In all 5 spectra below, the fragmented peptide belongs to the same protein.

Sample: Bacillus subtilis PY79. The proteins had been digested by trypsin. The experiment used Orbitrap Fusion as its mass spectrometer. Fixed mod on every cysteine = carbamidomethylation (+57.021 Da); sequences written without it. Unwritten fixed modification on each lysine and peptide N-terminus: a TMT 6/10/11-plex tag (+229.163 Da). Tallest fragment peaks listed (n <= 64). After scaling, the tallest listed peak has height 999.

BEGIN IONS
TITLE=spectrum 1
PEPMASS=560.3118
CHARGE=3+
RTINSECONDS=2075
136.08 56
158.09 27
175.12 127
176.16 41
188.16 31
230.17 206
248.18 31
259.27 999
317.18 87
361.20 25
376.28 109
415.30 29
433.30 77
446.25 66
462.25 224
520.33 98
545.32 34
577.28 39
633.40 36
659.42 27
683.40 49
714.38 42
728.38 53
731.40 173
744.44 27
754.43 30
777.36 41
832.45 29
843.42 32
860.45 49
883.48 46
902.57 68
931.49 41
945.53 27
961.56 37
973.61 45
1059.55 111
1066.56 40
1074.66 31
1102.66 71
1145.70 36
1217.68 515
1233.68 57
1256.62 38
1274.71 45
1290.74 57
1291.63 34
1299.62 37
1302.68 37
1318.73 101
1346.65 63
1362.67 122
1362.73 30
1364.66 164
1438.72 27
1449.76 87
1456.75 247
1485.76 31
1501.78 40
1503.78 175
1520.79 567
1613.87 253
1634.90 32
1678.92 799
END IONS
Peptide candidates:
1. SEVKAEDTWR: 99%
Fragment annotation:
mz,ion
158.09,y1-NH3
175.12,y1
230.17,intact tag
361.20,y2
446.25,b2
462.25,y3
545.32,b3
577.28,y4
777.36,y6
902.57,b4
973.61,b5
1074.66,a6
1102.66,b6
1217.68,b7
1233.68,y8
1290.74,a8
1318.73,b8
1362.73,y9
1678.92,precursor

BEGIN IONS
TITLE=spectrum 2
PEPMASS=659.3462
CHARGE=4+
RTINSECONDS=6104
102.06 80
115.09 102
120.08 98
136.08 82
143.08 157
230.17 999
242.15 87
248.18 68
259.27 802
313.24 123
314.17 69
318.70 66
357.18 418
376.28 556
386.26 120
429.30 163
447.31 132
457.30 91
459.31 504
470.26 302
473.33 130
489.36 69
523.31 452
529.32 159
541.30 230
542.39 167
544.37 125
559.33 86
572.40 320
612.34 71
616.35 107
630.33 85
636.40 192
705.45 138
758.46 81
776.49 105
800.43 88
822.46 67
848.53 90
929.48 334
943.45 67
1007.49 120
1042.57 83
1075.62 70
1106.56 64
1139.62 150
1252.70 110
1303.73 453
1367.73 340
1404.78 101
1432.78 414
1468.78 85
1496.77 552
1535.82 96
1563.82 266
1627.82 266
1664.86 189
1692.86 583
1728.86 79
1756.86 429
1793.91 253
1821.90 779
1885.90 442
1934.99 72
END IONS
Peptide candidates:
1. M(ox)FEEKLDEMEELLM(ox)K: 99%
Fragment annotation:
mz,ion
102.06,immonium E
120.08,immonium F
230.17,intact tag
318.70,y3++
376.28,y1
459.31,y2-CH4SO
523.31,y2
572.40,y3-CH4SO
616.35,int EEK
636.40,y3
943.45,b11++
1075.62,b5-CH4SO
1139.62,b5
1252.70,b6
1303.73,b7-CH4SO
1367.73,b7
1432.78,b8-CH4SO
1468.78,a8
1496.77,b8
1563.82,b9-CH4SO
1627.82,b9
1692.86,b10-CH4SO
1728.86,a10
1756.86,b10
1821.90,b11-CH4SO
1885.90,b11
1934.99,b12-CH4SO
Further peaks fit a co-eluting peptide: DVGEIGEILGELM(ox)K, charge 3, m/z 659.70; its peaks: b4 630.33, b6 800.43, y5 822.46, b7 929.48, b8 1042.57

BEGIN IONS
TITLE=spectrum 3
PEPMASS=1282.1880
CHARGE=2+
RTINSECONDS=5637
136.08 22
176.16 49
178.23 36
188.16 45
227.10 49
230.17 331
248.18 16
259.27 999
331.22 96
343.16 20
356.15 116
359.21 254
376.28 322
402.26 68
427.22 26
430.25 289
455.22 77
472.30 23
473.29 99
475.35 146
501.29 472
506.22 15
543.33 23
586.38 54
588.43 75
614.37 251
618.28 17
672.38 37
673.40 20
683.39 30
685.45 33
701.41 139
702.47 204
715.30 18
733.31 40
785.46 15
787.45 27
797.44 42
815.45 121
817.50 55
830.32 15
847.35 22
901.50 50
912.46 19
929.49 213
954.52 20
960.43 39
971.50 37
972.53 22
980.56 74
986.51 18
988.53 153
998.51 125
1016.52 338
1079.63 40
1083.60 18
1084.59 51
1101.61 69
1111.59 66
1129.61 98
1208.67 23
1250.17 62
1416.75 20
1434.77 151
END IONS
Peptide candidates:
1. EAALSNNSIPEEVYDNLVK: 99%
Fragment annotation:
mz,ion
136.08,immonium Y
227.10,int PE
230.17,intact tag
331.22,a1
343.16,int DNL
356.15,int PEE
359.21,b1
376.28,y1
402.26,a2
427.22,int SIPE
430.25,b2
455.22,int PEEV
473.29,a3
475.35,y2
501.29,b3
506.22,int YDNL
586.38,a4
588.43,y3
614.37,b4
618.28,int PEEVY
683.39,b5-H2O
685.45,y4-NH3
701.41,b5
702.47,y4
733.31,int PEEVYD
787.45,a6
797.44,b6-H2O
815.45,b6
817.50,y5
901.50,a7
912.46,b7-NH3
929.49,b7
980.56,y6
988.53,a8
998.51,b8-H2O
1016.52,b8
1079.63,y7
1101.61,a9
1111.59,b9-H2O
1129.61,b9
1208.67,y8
1434.77,y10

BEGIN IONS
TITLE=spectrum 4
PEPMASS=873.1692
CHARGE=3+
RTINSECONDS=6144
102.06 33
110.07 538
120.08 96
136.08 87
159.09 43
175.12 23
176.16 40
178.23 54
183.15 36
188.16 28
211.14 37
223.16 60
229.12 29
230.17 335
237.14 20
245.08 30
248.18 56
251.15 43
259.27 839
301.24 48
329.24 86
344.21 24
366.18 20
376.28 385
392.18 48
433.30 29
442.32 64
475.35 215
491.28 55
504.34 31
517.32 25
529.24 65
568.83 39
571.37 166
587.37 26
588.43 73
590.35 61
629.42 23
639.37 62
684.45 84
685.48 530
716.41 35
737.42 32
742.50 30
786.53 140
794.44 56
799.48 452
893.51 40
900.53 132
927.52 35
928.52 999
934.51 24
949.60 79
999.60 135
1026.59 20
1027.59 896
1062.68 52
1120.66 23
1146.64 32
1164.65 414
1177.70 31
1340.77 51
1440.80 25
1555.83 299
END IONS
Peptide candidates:
1. VLELDEVHIYDLYTPLVK: 99%
Fragment annotation:
mz,ion
102.06,immonium E
110.07,immonium H
136.08,immonium Y
183.15,int PL-CO
211.14,int PL
223.16,int HI-CO
229.12,int LD
230.17,intact tag
237.14,int VH
245.08,int DE
251.15,int HI
301.24,a1
329.24,b1
366.18,int EVH
376.28,y1
392.18,int IYD
442.32,b2
475.35,y2
529.24,int HIYD
571.37,b3
588.43,y3
639.37,b9++
684.45,b4
685.48,y4
786.53,y5
799.48,b5
900.53,a6
928.52,b6
949.60,y6
999.60,a7
1027.59,b7
1062.68,y7
1146.64,b8-H2O
1164.65,b8
1177.70,y8
1340.77,y9
1440.80,b10
1555.83,b11

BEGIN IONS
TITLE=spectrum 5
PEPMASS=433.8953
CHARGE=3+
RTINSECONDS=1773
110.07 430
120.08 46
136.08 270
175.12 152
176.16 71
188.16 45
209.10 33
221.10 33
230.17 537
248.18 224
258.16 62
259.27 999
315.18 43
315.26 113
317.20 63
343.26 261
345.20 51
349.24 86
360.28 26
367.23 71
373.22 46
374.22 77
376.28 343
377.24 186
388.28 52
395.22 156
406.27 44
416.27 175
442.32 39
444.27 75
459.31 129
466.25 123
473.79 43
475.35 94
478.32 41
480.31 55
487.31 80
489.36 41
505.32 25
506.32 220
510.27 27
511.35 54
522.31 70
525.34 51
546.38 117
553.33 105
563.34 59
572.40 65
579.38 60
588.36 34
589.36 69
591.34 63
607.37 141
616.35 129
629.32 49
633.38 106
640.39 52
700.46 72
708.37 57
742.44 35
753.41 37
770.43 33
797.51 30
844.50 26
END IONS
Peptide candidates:
1. LYTYAHM(ox)R: 99%
Fragment annotation:
mz,ion
110.07,immonium H
136.08,immonium Y
175.12,y1
230.17,intact tag
258.16,y2-CH4SO
315.26,a1
343.26,b1
395.22,y3-CH4SO
466.25,y4-CH4SO
478.32,a2
506.32,b2
579.38,a3
589.36,b3-H2O
607.37,b3
629.32,y5-CH4SO
742.44,a4
770.43,b4

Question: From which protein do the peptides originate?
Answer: Oligopeptidase PepF (pepF, O31605).

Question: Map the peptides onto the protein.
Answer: SEVKAEDTWR (75-84), LYTYAHMR (140-147), EAALSNNSIPEEVYDNLVK (323-341), VLELDEVHIYDLYTPLVK (360-377), MFEEKLDEMEELLMK (652-666).

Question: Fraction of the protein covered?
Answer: Sequence coverage is 10% (70 of 670 residues).